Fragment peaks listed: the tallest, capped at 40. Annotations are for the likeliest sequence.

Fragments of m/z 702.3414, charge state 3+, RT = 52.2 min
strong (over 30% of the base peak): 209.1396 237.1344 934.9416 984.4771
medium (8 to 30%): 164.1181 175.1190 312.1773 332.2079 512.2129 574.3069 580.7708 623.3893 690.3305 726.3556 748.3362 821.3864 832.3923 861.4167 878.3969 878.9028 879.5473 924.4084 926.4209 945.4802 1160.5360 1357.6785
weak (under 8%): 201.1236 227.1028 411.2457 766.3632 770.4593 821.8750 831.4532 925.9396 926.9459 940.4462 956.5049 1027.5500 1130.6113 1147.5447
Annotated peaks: y1 at 175.1190 | y2 at 312.1773 | y3 at 411.2457 | y4 at 574.3069 | y6 at 832.3923 | y7 at 945.4802 | y9 at 1147.5447 | y11 at 1357.6785 | y13²⁺ at 821.3864 | y14²⁺ at 878.3969 | y15²⁺ at 934.9416 | y16²⁺ at 984.4771 | b2 at 237.1344 | b6 at 748.3362 | b7 at 861.4167 | b10 at 1160.5360 | b10²⁺ at 580.7708 | b13²⁺ at 766.3632 | y15-H2O²⁺ at 925.9396 | y15-NH3²⁺ at 926.4209 | b3-H2O at 332.2079 | a2 at 209.1396 | int INFD(na) at 512.2129 | y14²⁺ iso1 at 878.9028
Proposed peptide: HVINFDLPSDIEEYVHR with a sodium ion in place of a proton (+21.982 Da); the site is not settled (probable)
Observed mass: 2104.002 Da

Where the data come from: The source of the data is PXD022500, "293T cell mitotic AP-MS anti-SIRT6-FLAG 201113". The material is from Homo sapiens. Sample details: strain: HEK293T; material: cells; treatment: paclitaxel (mitotic arrest); time: mitosis; medium: DMEM with 10% fetal bovine serum; extract: anti-FLAG immunoprecipitation, in-gel digest. The enzyme used for digestion was trypsin. Fragmentation was carried out by HCD, with Q Exactive HF as the instrument.